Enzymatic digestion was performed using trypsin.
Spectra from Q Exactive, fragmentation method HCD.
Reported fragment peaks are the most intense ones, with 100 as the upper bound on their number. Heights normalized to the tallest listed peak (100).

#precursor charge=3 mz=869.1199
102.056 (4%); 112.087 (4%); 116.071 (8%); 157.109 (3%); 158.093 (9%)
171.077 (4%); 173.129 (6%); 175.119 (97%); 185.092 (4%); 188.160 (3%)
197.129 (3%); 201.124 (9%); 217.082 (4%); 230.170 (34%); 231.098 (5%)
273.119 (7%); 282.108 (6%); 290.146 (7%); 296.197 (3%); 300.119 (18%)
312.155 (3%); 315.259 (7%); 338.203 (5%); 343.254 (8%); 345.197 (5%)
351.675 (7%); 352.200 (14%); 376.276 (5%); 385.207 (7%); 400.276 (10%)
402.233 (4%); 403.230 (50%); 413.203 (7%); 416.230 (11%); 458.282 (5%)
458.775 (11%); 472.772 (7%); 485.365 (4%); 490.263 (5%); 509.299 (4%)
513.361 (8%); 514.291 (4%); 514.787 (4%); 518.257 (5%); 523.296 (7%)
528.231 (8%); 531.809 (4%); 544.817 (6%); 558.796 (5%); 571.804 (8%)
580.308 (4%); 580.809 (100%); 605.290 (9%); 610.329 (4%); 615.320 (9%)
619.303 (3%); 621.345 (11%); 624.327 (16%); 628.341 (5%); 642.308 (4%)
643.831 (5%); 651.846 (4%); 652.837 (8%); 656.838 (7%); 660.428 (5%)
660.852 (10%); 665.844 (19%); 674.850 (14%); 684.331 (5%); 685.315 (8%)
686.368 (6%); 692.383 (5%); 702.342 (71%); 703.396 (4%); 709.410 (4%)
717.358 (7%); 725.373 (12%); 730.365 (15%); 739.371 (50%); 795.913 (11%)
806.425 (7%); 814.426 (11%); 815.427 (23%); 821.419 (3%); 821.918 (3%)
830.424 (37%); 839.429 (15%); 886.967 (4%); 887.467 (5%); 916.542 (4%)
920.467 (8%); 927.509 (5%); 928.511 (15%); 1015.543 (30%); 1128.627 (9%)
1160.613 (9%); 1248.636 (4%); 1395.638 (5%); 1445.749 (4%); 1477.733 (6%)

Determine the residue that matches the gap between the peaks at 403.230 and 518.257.
With a residue mass of 115.027, aspartate (D) matches the gap of 115.027.

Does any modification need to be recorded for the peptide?
Yes, the following: a TMT 6/10/11-plex tag on the N-terminus.

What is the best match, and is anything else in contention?
[+229.1629]-SRTEQLTDSTEISLLPSDIDR [confident]

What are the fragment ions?
m/z 580.809: b8 2+
m/z 175.119: y1
m/z 702.342: y6
m/z 403.230: y3
m/z 739.371: b11 2+
m/z 830.424: b13-H2O 2+
m/z 230.170: cleaved tag
m/z 1015.543: y9
m/z 815.427: y7
m/z 665.844: b10-H2O 2+
m/z 300.119: internal PSD
m/z 624.327: b9 2+
m/z 928.511: y8
m/z 730.365: b11-H2O 2+
m/z 839.429: b13 2+
m/z 674.850: b10 2+
m/z 352.200: b4 2+
m/z 814.426: b5-NH3
m/z 795.913: b12 2+
m/z 416.230: b5 2+
m/z 158.093: y1-NH3
m/z 1128.627: y10
m/z 605.290: y5
m/z 615.320: b9-H2O 2+
m/z 1160.613: b8
m/z 201.124: internal IS
m/z 528.231: internal PSDID
m/z 685.315: y6-NH3
m/z 571.804: b8-H2O 2+
m/z 413.203: internal LPSD
m/z 273.119: y2-NH3
m/z 351.675: y6 2+
m/z 523.296: b7 2+
m/z 472.772: b6 2+
m/z 290.146: y2
m/z 282.108: internal PSD-H2O
m/z 173.129: internal IS-CO
m/z 1477.733: b11
m/z 686.368: b4-NH3
m/z 684.331: y6-H2O
m/z 887.467: b14-H2O 2+ 13C
m/z 231.098: internal TE
m/z 927.509: b6-NH3
m/z 518.257: y4
m/z 102.056: immonium E
m/z 703.396: b4
m/z 112.087: immonium R-NH3
m/z 217.082: internal TD
m/z 514.787: b7-NH3 2+
m/z 1445.749: y13
m/z 514.291: b7-H2O 2+
m/z 886.967: b14-H2O 2+
m/z 185.092: internal PS
m/z 157.109: y1-H2O
Further peaks fit a co-eluting peptide: [+229.1629]-IGIFSENEEVTDR (2+), giving b2 400.276, y4 490.263, b3 513.361, y5 619.303, b4 660.428, b9 1248.636, y12 1395.638